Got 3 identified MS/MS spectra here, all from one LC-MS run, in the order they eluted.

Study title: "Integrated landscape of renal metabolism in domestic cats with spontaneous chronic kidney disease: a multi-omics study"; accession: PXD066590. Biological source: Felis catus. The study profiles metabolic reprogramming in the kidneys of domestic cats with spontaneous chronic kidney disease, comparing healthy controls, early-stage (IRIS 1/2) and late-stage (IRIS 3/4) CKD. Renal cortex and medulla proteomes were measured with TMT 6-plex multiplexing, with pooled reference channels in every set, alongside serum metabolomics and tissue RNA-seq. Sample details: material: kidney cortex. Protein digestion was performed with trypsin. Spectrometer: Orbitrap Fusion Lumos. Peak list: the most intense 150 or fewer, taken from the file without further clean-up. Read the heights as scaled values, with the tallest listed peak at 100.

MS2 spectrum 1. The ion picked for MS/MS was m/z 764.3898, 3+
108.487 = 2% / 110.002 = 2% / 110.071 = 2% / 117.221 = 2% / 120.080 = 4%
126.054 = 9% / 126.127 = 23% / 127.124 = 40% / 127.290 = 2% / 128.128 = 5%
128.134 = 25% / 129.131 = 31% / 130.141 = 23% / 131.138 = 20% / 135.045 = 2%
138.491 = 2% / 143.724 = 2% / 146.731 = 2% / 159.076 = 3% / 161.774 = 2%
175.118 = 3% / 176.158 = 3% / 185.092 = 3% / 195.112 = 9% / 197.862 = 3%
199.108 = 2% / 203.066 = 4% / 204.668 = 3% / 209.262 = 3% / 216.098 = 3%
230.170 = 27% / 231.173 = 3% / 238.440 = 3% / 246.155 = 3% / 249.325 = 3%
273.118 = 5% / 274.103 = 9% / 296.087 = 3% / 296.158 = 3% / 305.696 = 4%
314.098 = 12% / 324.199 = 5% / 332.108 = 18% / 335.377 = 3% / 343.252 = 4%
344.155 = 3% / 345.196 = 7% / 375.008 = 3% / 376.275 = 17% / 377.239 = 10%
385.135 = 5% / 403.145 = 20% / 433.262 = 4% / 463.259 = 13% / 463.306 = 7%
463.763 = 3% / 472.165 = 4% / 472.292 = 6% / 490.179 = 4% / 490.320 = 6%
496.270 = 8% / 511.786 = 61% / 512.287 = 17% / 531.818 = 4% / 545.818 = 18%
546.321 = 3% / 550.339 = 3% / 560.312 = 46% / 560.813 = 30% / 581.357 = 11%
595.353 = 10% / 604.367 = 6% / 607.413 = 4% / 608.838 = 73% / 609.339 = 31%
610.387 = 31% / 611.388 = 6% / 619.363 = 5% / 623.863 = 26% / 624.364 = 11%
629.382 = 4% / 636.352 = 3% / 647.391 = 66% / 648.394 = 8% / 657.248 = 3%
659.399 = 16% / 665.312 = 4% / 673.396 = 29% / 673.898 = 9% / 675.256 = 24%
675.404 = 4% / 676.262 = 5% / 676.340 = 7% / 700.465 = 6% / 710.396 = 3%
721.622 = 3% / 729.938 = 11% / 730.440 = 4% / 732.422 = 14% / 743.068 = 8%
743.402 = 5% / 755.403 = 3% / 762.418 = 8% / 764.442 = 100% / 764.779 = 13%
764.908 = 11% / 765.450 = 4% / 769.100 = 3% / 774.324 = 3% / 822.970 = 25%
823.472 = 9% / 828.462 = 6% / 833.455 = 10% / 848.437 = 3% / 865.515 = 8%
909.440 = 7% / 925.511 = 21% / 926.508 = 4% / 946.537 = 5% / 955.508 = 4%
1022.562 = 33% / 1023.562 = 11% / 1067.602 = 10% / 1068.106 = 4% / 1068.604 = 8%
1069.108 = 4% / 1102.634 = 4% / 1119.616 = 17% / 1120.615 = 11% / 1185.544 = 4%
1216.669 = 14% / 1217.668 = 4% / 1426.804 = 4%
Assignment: (ac)-SSDASQGVVTTPPPPSMPHK(tmt)
Probability correct: 0.99
Matched intensity: 54%
Backbone bonds with an ion: 12 of 19
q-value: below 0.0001
Species: Felis catus
Neutral mass: 2290.148 Da
Ions assigned: 110.071 imm(H), 126.127 reporter ion, 127.124 reporter ion, 128.128 reporter ion, 128.134 reporter ion, 129.131 reporter ion, 130.141 reporter ion, 131.138 reporter ion, 159.076 int AS, 185.092 int PS, 195.112 int PP, 199.108 int TP, 203.066 int SD, 216.098 int SQ, 230.170 tag ion, 231.173 tag ion isotope, 273.118 int SQG, 274.103 int SDA, 296.158 int TPP, 305.696 y3++, 314.098 b3-H2O, 332.108 b3, 344.155 int ASQG, 376.275 y1, 385.135 b4-H2O, 403.145 b4, 463.259 y6++, 463.763 y6++ isotope, 472.165 b5-H2O, 490.179 b5, 511.786 y7++, 512.287 y7++ isotope, 560.312 y8++, 560.813 y8++ isotope, 608.838 y9++, 609.339 y9++ isotope, 610.387 y3, 611.388 y3 isotope, 657.248 b7-H2O, 675.256 b7, 676.262 b7 isotope, 774.324 b8, 828.462 y5, 925.511 y6, 926.508 y6 isotope, 1022.562 y7, 1023.562 y7 isotope, 1119.616 y8, 1120.615 y8 isotope, 1216.669 y9, 1217.668 y9 isotope
Looks chimeric with: (tmt)-DYK(tmt)PQVGVIADPSSK(tmt), 3+, precursor 764.45. Ions: 463.306 y2, 550.339 y3, 647.391 y4, 762.418 y5, 833.455 y6, 865.515 b3, 946.537 y7, 1102.634 y9, 1426.804 y12

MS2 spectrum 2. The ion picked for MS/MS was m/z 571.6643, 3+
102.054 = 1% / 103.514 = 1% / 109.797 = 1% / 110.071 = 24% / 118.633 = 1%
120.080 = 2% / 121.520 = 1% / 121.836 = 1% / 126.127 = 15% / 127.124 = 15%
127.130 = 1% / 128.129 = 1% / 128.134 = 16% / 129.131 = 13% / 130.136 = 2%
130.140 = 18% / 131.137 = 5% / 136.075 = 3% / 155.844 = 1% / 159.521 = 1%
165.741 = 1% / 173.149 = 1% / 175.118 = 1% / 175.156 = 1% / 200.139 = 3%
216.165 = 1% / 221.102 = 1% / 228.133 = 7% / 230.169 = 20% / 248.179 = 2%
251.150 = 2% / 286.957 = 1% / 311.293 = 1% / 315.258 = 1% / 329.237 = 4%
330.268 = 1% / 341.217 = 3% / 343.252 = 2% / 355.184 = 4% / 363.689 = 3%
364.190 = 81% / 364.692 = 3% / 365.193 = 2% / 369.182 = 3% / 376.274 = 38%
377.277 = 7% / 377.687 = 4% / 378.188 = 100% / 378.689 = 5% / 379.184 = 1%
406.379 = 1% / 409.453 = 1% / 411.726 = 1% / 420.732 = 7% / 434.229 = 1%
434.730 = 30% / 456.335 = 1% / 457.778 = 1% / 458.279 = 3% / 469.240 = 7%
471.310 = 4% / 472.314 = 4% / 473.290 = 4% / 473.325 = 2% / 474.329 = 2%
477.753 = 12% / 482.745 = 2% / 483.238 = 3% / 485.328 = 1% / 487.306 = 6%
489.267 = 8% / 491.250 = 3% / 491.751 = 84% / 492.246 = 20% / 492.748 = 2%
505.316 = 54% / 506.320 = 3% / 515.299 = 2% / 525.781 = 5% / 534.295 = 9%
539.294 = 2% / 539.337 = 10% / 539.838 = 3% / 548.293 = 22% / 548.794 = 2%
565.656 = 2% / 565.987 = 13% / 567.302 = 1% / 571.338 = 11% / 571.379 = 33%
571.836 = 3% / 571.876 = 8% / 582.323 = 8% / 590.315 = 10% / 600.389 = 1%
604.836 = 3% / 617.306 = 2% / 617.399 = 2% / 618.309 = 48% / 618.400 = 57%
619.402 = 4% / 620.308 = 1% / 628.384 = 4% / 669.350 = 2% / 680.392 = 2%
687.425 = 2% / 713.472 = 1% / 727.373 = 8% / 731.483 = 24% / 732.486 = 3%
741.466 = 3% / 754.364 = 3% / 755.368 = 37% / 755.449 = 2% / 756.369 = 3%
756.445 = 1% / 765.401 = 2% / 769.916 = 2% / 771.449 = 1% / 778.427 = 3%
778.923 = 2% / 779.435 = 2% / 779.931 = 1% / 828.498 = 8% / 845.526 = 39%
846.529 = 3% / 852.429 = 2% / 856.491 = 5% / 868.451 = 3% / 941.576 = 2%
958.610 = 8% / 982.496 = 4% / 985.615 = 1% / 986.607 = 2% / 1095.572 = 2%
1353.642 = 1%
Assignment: (tmt)-VC(cam)EHLNLLEK(tmt)
Probability correct: 0.99
Matched intensity: 71%
Backbone bonds with an ion: 9 of 9
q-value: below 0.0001
Neutral mass: 1711.971 Da
Ions assigned: 102.054 imm(E), 110.071 imm(H), 126.127 reporter ion, 127.124 reporter ion, 127.130 reporter ion, 128.129 reporter ion, 128.134 reporter ion, 129.131 reporter ion, 130.136 reporter ion, 130.140 reporter ion, 131.137 reporter ion, 200.139 int LN-CO, 228.133 int LN, 230.169 tag ion, 251.150 int HL, 329.237 b1, 341.217 int LNL, 365.193 int HLN, 369.182 b4-H2O++, 376.274 y1, 377.277 y1 isotope, 378.188 b4++, 378.689 b4++ isotope, 434.730 b5++, 482.745 b6-H2O++, 483.238 b6-NH3++, 487.306 y2-H2O, 489.267 b2, 491.751 b6++, 505.316 y2, 506.320 y2 isotope, 539.337 y7-H2O++, 539.838 y7-H2O++ isotope, 548.293 b7++, 548.794 b7++ isotope, 565.656 parent-H2O+++, 565.987 parent-NH3+++, 590.315 a3, 600.389 y3-H2O, 604.836 b8++, 618.309 b3, 618.400 y3, 619.402 y3 isotope, 669.350 b9++, 713.472 y4-H2O, 727.373 a4, 731.483 y4, 732.486 y4 isotope, 755.368 b4, 756.369 b4 isotope, 828.498 y5-NH3, 845.526 y5, 846.529 y5 isotope, 868.451 b5, 941.576 y6-NH3, 958.610 y6, 982.496 b6, 1095.572 b7

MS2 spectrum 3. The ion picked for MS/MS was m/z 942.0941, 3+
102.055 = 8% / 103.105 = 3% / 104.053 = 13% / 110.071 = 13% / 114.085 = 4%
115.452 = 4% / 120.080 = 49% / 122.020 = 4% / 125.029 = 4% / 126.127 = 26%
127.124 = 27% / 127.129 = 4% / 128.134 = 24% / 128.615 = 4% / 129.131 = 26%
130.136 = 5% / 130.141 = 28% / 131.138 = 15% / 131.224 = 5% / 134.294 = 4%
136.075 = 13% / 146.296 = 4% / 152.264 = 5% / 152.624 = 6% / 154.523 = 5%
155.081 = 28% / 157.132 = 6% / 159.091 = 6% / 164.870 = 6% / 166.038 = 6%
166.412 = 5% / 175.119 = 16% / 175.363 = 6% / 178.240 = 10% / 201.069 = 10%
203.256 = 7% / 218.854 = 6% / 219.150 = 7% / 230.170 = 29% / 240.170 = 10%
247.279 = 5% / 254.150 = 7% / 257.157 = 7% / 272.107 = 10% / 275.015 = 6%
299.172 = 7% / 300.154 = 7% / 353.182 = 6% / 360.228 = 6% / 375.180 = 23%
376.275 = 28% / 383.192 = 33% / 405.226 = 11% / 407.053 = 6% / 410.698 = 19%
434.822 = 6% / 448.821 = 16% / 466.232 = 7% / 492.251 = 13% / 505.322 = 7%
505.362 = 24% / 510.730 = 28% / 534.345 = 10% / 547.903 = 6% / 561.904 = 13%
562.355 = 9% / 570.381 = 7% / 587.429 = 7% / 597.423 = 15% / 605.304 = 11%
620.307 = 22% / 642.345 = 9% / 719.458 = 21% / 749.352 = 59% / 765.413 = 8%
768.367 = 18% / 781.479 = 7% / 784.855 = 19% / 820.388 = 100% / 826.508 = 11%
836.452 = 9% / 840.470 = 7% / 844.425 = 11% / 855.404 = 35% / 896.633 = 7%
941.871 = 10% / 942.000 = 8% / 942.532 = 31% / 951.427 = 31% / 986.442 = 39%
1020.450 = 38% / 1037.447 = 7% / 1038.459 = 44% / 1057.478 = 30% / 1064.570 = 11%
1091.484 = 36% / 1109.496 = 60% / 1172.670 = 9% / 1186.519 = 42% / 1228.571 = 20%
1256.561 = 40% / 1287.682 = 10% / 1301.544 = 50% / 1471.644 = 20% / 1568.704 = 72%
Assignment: (tmt)-MMQEAMSAFPGIDEAMSYAEVMR
Probability correct: 0.99
Matched intensity: 65%
Backbone bonds with an ion: 18 of 22
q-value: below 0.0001
Species: Felis catus
Neutral mass: 2823.260 Da
Ions assigned: 102.055 imm(E), 104.053 imm(M), 120.080 imm(F), 126.127 reporter ion, 127.124 reporter ion, 127.129 reporter ion, 128.134 reporter ion, 129.131 reporter ion, 130.136 reporter ion, 130.141 reporter ion, 131.138 reporter ion, 136.075 imm(Y), 155.081 int PG, 175.119 y1, 230.170 tag ion, 300.154 int AEV, 383.192 int PGID, 405.226 y3, 492.251 b2, 605.304 y5, 620.307 b3, 749.352 b4, 768.367 y6, 784.855 y14++, 820.388 b5, 855.404 y7, 951.427 b6, 986.442 y8, 1020.450 b7-H2O, 1038.459 b7, 1057.478 y9, 1091.484 b8-H2O, 1109.496 b8, 1186.519 y10, 1228.571 a9, 1256.561 b9, 1301.544 y11, 1471.644 y13, 1568.704 y14